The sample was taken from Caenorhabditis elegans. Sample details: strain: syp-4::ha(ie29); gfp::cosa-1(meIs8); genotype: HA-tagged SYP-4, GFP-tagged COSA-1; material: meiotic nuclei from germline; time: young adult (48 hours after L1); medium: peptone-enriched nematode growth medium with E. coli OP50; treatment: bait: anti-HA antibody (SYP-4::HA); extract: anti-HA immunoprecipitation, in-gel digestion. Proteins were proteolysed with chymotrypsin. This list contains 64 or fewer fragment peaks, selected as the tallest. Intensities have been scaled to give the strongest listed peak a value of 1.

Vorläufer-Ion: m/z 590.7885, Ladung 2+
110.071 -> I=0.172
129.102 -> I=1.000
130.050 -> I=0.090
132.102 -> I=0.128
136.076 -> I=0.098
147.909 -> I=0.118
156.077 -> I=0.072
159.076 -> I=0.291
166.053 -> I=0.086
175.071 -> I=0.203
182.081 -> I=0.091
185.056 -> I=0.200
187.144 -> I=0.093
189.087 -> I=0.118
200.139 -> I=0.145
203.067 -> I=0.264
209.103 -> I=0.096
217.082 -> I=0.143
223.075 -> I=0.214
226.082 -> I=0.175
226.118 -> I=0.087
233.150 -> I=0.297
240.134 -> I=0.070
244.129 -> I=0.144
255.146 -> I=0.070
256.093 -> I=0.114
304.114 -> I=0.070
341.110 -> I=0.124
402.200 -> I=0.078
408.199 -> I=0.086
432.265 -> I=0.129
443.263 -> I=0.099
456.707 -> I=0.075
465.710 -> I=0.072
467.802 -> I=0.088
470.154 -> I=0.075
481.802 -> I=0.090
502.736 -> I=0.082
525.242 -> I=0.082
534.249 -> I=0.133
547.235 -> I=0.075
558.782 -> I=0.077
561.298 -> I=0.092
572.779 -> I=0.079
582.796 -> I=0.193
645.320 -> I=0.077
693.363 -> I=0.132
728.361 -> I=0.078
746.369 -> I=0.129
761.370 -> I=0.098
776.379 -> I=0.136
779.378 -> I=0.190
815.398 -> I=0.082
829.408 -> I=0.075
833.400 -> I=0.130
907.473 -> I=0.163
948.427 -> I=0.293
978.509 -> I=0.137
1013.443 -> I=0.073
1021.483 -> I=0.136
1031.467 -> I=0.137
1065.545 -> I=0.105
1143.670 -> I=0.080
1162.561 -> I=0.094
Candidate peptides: {"DSAKDKTSDTL": 0.99}
Modified residues: none; Calculated monoisotopic mass: 1179.5619 Da; Precursor error: +0.5 ppm; Share of listed intensity explained: 37%; Protein: Plant Late Embryo Abundant (LEA) related (lea-1, H2FLL1); Taxon: Caenorhabditis elegans
Fragment annotation: 132.102 y1; 175.071 a2; 185.056 b2-H2O; 203.067 b2; 233.150 y2; 256.093 b3-H2O; 304.114 internal TSD; 402.200 b4; 408.199 b8-H2O++; 443.263 internal AKDK; 465.710 b9-H2O++; 525.242 b10++; 645.320 b6; 728.361 b7-H2O; 746.369 b7; 761.370 y7-H2O; 779.378 y7; 833.400 b8; 907.473 y8; 948.427 b9; 978.509 y9; 1031.467 b10-H2O; 1065.545 y10